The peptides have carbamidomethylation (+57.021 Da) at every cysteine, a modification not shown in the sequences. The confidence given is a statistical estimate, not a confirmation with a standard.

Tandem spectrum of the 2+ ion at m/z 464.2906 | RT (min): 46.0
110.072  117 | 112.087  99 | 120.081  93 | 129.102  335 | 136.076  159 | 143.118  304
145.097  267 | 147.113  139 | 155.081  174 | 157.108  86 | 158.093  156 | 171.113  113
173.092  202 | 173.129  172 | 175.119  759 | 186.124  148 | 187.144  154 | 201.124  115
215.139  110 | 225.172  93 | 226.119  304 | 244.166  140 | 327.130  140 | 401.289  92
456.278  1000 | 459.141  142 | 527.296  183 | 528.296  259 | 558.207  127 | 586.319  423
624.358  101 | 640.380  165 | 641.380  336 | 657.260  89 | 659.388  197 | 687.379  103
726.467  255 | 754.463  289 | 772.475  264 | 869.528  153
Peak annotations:
m/z 175.119: y1 +R
m/z 401.289: y3 +LL
m/z 527.296: b4
m/z 640.380: b5 +L
m/z 157.108: y1-H2O
m/z 158.093: y1-NH3
m/z 112.087: imm R-NH3
Best hit: RIQELLR (confidence 95%)
PTMs: none
Molecular formula: C40H74N14O11
Precursor mass error: +0.5 ppm
Matched intensity: 18%
Bond coverage: 3 of 6
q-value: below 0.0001
Measured neutral mass: 926.567 Da
Residues the ladder does not order: R1-E4

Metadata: The sample under study is from Dreissena rostriformis bugensis. Experimental condition: material: digestive gland. Enzyme used for proteolysis: trypsin. Acquired on Q Exactive HF-X.